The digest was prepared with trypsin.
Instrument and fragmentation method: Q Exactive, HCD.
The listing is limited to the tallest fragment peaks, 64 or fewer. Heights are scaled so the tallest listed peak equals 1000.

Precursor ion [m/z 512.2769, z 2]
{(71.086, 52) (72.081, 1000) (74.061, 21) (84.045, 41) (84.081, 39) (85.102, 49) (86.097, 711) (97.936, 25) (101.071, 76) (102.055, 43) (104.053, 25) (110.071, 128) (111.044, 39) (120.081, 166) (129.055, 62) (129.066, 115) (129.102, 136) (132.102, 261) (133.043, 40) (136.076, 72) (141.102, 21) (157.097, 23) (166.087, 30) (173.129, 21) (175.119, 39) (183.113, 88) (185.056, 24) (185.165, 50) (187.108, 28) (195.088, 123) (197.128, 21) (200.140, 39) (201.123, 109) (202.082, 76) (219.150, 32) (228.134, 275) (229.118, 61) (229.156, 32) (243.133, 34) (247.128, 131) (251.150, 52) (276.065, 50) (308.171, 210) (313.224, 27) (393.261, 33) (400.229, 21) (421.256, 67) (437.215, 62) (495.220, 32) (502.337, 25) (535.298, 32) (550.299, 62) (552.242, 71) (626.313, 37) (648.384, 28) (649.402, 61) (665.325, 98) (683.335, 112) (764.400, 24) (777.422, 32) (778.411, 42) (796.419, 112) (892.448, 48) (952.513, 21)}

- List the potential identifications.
  - AGVLGHLEDL	99%

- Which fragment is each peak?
  immonium V 72.081
immonium L/I 86.097
b3 228.134
y1 132.102
int(LGH) 308.171
int(GV-CO) 129.102
y2 247.128
immonium H 110.071
int(GH) 195.088
b2 129.066
y6 683.335
y7 796.419
y6-H2O 665.325
a2 101.071
int(LGHL) 421.256
int(GHLE) 437.215
y2-H2O 229.118
int(HL) 251.150
b9 892.448
immonium E 102.055
y7-H2O 778.411
immonium E-H2O 84.045
a3 200.140
y5 626.313
int(LE) 243.133
int(HLED) 495.220
b6 535.298
b8 777.422
b7 648.384
int(GV) 157.097
y9 952.513

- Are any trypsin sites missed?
  None present.